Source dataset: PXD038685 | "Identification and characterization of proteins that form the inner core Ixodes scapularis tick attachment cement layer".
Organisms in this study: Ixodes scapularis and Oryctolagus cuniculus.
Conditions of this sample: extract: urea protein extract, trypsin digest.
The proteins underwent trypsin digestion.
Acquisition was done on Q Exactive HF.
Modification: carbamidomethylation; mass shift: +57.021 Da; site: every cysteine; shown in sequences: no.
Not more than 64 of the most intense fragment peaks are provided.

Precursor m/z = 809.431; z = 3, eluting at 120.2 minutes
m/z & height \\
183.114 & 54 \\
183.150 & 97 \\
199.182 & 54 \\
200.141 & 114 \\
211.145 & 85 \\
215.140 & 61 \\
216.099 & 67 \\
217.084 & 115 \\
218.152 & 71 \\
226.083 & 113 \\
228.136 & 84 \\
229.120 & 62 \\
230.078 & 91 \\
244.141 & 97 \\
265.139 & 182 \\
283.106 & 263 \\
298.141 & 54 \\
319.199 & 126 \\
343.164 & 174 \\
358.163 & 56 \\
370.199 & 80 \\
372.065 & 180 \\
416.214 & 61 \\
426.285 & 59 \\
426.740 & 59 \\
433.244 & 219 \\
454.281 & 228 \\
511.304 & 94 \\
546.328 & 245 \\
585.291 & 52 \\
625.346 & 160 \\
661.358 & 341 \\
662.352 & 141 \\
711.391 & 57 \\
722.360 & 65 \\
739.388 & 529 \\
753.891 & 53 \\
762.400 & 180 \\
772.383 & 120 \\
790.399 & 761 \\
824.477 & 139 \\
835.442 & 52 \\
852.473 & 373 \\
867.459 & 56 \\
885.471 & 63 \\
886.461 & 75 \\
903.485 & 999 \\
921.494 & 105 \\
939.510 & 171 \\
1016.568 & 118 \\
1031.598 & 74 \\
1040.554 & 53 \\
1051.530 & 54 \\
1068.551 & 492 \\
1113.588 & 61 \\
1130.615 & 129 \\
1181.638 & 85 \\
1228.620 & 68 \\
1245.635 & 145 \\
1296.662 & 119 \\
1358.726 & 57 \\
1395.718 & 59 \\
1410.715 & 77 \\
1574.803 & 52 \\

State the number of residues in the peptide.
It contains 22 residues.

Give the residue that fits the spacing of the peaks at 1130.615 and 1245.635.
The spacing comes out at 115.020. That corresponds to aspartate (D), residue mass 115.027.

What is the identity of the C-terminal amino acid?
It is lysine (K).

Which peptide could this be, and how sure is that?
RSPLGNNLSELDNLLEDLNTAK
Confidence: 99%

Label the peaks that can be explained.
183.15 [internal-PL-CO], 200.14 [y(2)-H2O], 211.15 [internal-PL], 216.10 [internal-NT], 217.08 [internal-SE], 218.15 [y(2)], 228.14 [internal-NL], 229.12 [internal-LD], 230.08 [internal-DN], 244.14 [b(2)], 319.20 [y(3)], 343.16 [internal-LDN], 358.16 [internal-ELD], 370.20 [b(7)++], 416.21 [y(4)-NH3], 426.29 [a(4)], 426.74 [b(8)++], 433.24 [y(4)], 454.28 [b(4)], 511.30 [b(5)], 546.33 [y(5)], 625.35 [b(6)], 661.36 [y(6)], 711.39 [a(7)], 722.36 [b(7)-NH3], 739.39 [b(7)], 753.89 [b(14)-NH3++], 762.40 [b(14)++], 772.38 [y(7)-H2O], 790.40 [y(7)], 824.48 [a(8)], 835.44 [b(8)-NH3], 852.47 [b(8)], 885.47 [y(8)-H2O], 886.46 [y(8)-NH3], 903.49 [y(8)], 921.49 [b(9)-H2O], 939.51 [b(9)], 1016.57 [y(9)], 1040.55 [a(10)], 1051.53 [b(10)-NH3], 1068.55 [b(10)], 1113.59 [y(10)-NH3], 1130.62 [y(10)], 1181.64 [b(11)], 1228.62 [y(11)-NH3], 1245.64 [y(11)], 1296.66 [b(12)], 1358.73 [y(12)], 1410.72 [b(13)], 1574.80 [y(14)]

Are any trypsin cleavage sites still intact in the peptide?
1, C-terminal to R1.

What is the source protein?
Paxillin, putative (IscW_ISCW009899, B7Q0A4, Ixodes scapularis), residues 126 to 147.

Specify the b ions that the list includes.
b2, b4, b5, b6, b7, b8, b9, b10, b11, b12, b13 and b14.

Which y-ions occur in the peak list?
y2, y3, y4, y5, y6, y7, y8, y9, y10, y11, y12 and y14.